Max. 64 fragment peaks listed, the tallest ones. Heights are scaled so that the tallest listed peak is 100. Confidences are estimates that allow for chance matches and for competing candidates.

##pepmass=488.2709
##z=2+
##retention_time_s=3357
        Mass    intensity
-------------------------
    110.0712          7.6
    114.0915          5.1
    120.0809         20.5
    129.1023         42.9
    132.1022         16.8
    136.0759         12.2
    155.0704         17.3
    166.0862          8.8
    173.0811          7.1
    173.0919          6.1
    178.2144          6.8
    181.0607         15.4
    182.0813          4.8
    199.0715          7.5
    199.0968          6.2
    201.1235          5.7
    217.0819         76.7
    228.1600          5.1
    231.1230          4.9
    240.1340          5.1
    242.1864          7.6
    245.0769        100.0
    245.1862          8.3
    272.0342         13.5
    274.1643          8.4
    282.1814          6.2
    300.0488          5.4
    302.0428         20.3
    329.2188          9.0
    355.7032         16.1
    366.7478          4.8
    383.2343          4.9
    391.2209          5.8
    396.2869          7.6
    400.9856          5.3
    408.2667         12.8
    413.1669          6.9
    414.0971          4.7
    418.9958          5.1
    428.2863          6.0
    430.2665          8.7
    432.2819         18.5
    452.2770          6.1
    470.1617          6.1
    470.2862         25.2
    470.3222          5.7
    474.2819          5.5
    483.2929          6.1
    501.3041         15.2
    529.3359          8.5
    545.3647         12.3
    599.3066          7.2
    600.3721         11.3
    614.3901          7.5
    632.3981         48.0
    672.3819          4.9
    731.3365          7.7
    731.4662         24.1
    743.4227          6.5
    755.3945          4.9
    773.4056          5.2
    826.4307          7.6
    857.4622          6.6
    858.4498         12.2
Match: DEVSLKTAI
Confidence: 99%
Alternative assignments: none
PTMs: none | Molecular formula: C42H74N10O16 | Mass error: -1.2 ppm | Residues whose order the peaks leave open: D1-E2, K6-T7
Assignments:
b2+	245.0769
a2+	217.0819
y6+	632.3981
y7+	731.4662
y4+	432.2819
y1+	132.1022
y5+	545.3647
int SLK	329.2188
int SLKT	430.2665
b8-H2O+	826.4307
int LK	242.1864
y6-H2O+	614.3901
b4-H2O+	413.1669
int TA	173.0919
int VSLK	428.2863
int SL	201.1235
b7+	773.4056
y1-H2O+	114.0915
b7-H2O+	755.3945

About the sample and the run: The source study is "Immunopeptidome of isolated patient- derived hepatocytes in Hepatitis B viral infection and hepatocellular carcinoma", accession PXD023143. Sampled organism(s): Homo sapiens. Sample details: extract: HLA-I bound peptides (immunoprecipitation). No protease digestion was performed before the peptides were measured. These are HCD spectra acquired on Orbitrap Fusion Lumos.